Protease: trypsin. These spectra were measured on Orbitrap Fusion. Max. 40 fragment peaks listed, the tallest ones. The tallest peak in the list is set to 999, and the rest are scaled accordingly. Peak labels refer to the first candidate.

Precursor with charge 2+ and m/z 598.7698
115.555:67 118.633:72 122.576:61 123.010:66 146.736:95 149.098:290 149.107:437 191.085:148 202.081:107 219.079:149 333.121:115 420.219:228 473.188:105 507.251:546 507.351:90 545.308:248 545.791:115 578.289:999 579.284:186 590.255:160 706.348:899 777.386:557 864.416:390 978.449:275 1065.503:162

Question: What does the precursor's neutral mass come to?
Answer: 1195.525 Da, calculated as (m/z − 1.00728) × 2.

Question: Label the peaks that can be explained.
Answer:
- y4, 420.219
- y5, 507.251
- y6, 578.289
- y7, 706.348
- y8, 777.386
- y9, 864.416
- y10, 978.449
- y11, 1065.503
- b2, 219.079
- b3, 333.121
- b5-18, 473.188
- a2, 191.085
- prec-17^2, 590.255
- int SN, 202.081

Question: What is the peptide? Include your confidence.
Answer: MSNSAQASASSR
Conf.: near certain, 99%

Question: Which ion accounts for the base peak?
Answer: The peak at m/z 578.289 is the ion y6, which here means the last 6 residues (ASASSR), charge 1+.